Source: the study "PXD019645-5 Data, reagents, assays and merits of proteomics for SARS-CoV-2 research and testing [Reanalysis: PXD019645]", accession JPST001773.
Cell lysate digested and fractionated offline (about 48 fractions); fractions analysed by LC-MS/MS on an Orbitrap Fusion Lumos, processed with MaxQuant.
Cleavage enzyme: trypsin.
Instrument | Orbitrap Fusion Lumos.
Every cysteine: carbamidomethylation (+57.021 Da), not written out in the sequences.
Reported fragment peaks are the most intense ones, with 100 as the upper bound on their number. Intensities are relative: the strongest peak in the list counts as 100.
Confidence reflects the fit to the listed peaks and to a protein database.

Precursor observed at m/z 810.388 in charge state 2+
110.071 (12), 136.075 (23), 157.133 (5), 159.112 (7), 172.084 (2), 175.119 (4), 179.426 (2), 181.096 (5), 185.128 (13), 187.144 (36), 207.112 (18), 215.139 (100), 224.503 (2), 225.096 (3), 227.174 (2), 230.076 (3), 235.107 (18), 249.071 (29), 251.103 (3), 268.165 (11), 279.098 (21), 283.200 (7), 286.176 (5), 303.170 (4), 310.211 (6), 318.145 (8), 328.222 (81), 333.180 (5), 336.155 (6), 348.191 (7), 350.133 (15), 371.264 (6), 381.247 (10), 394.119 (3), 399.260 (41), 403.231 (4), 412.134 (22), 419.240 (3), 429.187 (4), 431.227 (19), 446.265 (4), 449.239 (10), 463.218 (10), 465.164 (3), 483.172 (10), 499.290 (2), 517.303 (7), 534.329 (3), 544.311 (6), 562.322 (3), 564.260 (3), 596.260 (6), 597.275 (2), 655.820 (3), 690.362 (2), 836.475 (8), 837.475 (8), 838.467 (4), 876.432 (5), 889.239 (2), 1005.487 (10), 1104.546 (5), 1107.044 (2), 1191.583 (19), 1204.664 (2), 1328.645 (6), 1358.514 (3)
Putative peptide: YQHSVEWAAELMR - 0.90
Mods: none
Molecular formula: C72H106N20O21S
Matched intensity: 14%
Cleavages seen: 8 of 12
Order taken from the database: Y1-Q2, A8-E10, L11-M12
Explained peaks:
immonium H 110.071
immonium Y 136.075
y1 175.119
y3 419.240
b3 429.187
b5-H2O 597.275
y11-H2O²⁺ 655.820
y6 690.362
y7 876.432
y8 1005.487
y9 1104.546
y10 1191.583
y11 1328.645